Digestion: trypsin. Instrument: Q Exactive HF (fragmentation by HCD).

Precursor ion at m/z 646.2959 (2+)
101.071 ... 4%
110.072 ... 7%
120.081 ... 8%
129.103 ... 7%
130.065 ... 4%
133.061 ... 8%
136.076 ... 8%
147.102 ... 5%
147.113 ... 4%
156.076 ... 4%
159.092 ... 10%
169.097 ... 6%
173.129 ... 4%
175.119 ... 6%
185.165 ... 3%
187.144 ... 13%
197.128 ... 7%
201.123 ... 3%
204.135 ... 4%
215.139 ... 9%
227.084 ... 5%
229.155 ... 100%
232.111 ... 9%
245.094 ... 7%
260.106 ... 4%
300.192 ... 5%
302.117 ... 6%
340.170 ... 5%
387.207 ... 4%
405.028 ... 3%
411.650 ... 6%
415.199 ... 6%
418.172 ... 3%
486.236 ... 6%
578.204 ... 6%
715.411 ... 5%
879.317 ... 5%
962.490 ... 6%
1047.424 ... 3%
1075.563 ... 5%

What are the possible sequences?
C[Carbamidomethyl]VSAC[Carbamidomethyl]PM[Oxidation]GLAPL
Confidence in the match: 0.98

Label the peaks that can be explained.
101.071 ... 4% [?]
110.072 ... 7% [?]
120.081 ... 8% [?]
129.103 ... 7% [?]
130.065 ... 4% [?]
133.061 ... 8% [?]
136.076 ... 8% [?]
147.102 ... 5% [?]
147.113 ... 4% [?]
156.076 ... 4% [?]
159.092 ... 10% [?]
169.097 ... 6% [int(AP)]
173.129 ... 4% [?]
175.119 ... 6% [?]
185.165 ... 3% [?]
187.144 ... 13% [?]
197.128 ... 7% [?]
201.123 ... 3% [?]
204.135 ... 4% [?]
215.139 ... 9% [?]
227.084 ... 5% [?]
229.155 ... 100% [y2]
232.111 ... 9% [a2]
245.094 ... 7% [int(PM[Oxidation])]
260.106 ... 4% [b2]
300.192 ... 5% [y3]
302.117 ... 6% [int(PM[Oxidation]G)]
340.170 ... 5% [?]
387.207 ... 4% [?]
405.028 ... 3% [?]
411.650 ... 6% [?]
415.199 ... 6% [int(PM[Oxidation]GL)]
418.172 ... 3% [b4]
486.236 ... 6% [int(PM[Oxidation]GLA)]
578.204 ... 6% [b5]
715.411 ... 5% [?]
879.317 ... 5% [b8]
962.490 ... 6% [?]
1047.424 ... 3% [?]
1075.563 ... 5% [?]

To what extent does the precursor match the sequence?
A theoretical m/z of 646.2958 puts the error at +0.2 ppm.

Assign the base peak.
Ion: y2. m/z: 229.155. Corresponds to the last 2 residues (PL), charge 1+.